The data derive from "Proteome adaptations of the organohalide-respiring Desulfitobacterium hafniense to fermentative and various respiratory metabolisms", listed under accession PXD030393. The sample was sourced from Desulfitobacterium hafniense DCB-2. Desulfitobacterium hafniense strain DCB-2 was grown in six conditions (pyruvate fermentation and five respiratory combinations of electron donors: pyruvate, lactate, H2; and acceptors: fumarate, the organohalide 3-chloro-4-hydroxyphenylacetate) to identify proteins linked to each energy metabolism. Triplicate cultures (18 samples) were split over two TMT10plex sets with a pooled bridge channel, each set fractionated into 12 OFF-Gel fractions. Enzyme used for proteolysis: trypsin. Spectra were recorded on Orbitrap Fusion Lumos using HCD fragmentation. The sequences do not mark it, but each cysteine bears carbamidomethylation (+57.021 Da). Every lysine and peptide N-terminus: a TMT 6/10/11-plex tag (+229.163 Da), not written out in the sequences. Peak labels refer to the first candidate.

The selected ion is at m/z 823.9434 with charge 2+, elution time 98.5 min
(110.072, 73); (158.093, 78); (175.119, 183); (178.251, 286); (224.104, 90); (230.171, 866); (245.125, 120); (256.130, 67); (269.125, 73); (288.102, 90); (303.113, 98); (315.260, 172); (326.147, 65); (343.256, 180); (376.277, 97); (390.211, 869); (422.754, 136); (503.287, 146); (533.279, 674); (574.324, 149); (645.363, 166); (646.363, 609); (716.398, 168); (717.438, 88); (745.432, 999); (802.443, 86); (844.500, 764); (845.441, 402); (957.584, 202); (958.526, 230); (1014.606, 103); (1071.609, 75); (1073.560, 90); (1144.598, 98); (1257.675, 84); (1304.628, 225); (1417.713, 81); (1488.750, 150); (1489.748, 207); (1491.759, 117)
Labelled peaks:
175.119,y1+
390.211,y4+
802.443,y8+
1073.560,y11+
1144.598,y12+
1304.628,y13+
343.256,b1+
503.287,b2+
574.324,b3+
645.363,b4+
716.398,b5+
845.441,b6+
958.526,b7+
1071.609,b8+
1257.675,b10+
158.093,y1-NH3+
245.125,y2-NH3+
315.260,a1+
303.113,internal-CAA
230.171,whole tag
Possible sequences:
- ICAAAELLADGASR - 99%
Chemical formula: C66[13C]4H120N19[15N]O23S
Share of listed intensity explained: 47%
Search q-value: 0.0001
Protein: Methyltransferase FkbM family (Dhaf_4174, B8FTU0)
Protein positions: 154-167
Organism: Desulfitobacterium hafniense
Residues whose order the peaks leave open: A9-D10, G11-S13